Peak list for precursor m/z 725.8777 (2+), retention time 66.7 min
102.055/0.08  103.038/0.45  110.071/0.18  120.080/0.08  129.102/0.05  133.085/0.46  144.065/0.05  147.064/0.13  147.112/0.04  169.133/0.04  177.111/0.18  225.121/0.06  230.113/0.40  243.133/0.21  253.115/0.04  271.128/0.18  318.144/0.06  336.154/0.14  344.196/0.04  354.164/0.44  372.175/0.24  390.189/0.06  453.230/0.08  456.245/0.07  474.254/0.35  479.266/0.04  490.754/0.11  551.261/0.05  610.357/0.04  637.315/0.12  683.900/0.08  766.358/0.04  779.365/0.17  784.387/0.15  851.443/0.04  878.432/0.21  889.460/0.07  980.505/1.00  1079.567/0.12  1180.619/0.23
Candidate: [Acetyl]-EVTVPVFYPTEK
P(correct): 99%
Mods: acetylation on the N-terminus
Calculated monoisotopic mass: 1449.7391 Da
Matched intensity: 56%
Organism: Homo sapiens
Observed mass: 1449.741 Da
Residues whose order the peaks leave open: E1-V2, P5-V6, P9-E11
Fragment ions:
ion	m/z
y8	980.505
b3-H2O	354.164
y4	474.254
b3	372.175
y10	1180.619
a2	243.133
b2	271.128
y6	784.387
y9	1079.567
y5	637.315
y8^2	490.754
imm E	102.055
b4-H2O	453.230
imm F	120.080
y4-H2O	456.245
y1-H2O	129.102
a1	144.065
b2-H2O	253.115
y1	147.112
int(PVF)	344.196

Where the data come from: The analysed material came from Homo sapiens. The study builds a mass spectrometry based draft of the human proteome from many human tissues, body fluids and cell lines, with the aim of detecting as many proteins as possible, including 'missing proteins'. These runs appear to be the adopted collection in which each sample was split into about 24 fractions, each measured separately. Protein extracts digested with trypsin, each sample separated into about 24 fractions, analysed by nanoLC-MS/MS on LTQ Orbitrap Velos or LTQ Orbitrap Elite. Proteins were subjected to digestion with trypsin. Note that fragmentation was by HCD.